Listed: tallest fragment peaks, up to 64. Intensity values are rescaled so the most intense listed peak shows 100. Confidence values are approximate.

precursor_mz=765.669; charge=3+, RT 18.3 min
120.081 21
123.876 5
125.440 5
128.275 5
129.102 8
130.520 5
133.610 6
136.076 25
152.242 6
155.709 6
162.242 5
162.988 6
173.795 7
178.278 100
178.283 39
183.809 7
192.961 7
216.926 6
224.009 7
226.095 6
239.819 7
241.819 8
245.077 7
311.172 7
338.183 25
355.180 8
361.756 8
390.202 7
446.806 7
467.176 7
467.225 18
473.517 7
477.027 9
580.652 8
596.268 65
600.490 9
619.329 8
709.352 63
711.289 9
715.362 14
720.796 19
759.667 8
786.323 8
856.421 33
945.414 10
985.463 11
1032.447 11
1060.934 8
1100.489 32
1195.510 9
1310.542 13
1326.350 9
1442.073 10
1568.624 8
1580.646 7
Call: IKENTEDDSYDEFLEEYR (secure, 99%)
PTMs: none | Calculated monoisotopic mass: 2293.9863 Da | Backbone bonds with an ion: 10 of 17 | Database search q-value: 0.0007 | Species: Bacillus subtilis | Observed mass: 2293.985 Da
Ion assignments: y2 = 338.183 | y3 = 467.225 | y4 = 596.268 | y5 = 709.352 | y5(2+) = 355.180 | y6 = 856.421 | y7 = 985.463 | y8 = 1100.489 | y12 = 1580.646 | b6 = 715.362 | b8 = 945.414 | b9 = 1032.447 | b10 = 1195.510 | b11 = 1310.542 | b12-H2O(2+) = 711.289 | precursor-H2O(3+) = 759.667 | internal-ED = 245.077 | internal-EFL = 390.202 | imm F = 120.081 | imm Y = 136.076

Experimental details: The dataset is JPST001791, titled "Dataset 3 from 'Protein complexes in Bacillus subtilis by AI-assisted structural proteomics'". Origin (species): Bacillus subtilis subsp. subtilis str. 168. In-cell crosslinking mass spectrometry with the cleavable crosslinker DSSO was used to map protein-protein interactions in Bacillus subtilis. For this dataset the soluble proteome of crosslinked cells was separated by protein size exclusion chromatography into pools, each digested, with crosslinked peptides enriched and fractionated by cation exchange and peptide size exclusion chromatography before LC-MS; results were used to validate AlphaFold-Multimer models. The proteins were cleaved with trypsin. The measurements were made on Orbitrap Fusion Lumos.